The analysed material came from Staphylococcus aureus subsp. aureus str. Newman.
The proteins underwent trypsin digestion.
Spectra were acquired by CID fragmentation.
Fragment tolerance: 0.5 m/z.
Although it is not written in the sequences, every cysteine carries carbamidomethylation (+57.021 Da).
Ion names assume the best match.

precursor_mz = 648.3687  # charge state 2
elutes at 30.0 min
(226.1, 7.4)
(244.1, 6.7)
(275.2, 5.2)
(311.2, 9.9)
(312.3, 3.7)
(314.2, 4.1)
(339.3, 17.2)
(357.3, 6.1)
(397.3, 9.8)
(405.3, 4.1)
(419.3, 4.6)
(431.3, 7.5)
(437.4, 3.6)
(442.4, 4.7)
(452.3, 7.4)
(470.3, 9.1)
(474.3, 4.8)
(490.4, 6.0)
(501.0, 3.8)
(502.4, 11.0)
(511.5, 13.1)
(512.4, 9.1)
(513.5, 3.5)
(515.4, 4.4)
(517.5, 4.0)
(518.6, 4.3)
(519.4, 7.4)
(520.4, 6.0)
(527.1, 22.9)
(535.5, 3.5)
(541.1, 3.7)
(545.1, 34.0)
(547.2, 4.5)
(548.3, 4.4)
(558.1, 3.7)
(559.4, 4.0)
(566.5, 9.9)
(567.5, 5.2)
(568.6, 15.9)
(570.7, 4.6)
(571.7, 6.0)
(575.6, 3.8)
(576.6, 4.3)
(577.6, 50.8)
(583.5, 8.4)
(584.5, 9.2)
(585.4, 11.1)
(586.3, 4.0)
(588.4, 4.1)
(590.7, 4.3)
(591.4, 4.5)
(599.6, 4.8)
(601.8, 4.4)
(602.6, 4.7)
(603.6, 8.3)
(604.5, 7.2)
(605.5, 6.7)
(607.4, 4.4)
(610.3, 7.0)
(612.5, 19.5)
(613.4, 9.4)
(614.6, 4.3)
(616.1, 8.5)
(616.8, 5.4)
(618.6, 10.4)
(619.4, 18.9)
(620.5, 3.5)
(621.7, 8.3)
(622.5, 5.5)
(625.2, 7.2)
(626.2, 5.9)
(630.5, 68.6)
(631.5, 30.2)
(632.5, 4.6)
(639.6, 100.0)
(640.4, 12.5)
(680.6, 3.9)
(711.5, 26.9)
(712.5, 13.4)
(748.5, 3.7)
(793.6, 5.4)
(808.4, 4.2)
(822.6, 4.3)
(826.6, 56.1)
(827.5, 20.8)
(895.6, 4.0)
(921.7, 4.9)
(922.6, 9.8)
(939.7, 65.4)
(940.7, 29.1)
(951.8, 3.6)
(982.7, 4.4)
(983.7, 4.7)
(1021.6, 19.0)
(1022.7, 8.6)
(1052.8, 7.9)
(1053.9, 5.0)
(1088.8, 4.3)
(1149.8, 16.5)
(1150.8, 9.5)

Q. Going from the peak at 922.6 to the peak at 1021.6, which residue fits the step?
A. The distance between the peaks is 99.0, which fits the residue mass of valine (V), 99.1.

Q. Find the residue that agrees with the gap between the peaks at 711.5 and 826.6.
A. Between the peaks lies a gap of 115.1, matching aspartate (D), for which the residue mass is 115.0.

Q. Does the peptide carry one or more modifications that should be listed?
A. No, nothing to report.

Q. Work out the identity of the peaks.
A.
ion	m/z
y2 +KK	275.2
y4 +HV	511.5
y5 +E	640.4
y6 +A	711.5
y7 +D	826.6
y8 +I	939.7
y9 +I	1052.8
y9^2	527.1
y10^2 +T	577.6
b3 +AAT	244.1
b6 +IID	585.4
b9 +AEH	922.6
b10 +V	1021.6
b11 +K	1149.8
y8-H2O	921.7
y10-H2O^2	568.6
b4-H2O	339.3
b5-H2O	452.3
a5	442.4
b5 or y8^2	470.3
precursor-H2O^2	639.6
b6+i	586.3
y6+i	712.5
y7+i	827.5
y8+i	940.7
b10+i	1022.7
y9+i	1053.9
b11+i	1150.8

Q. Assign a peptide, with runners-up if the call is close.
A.
  AATIIDAEHVKK | 99%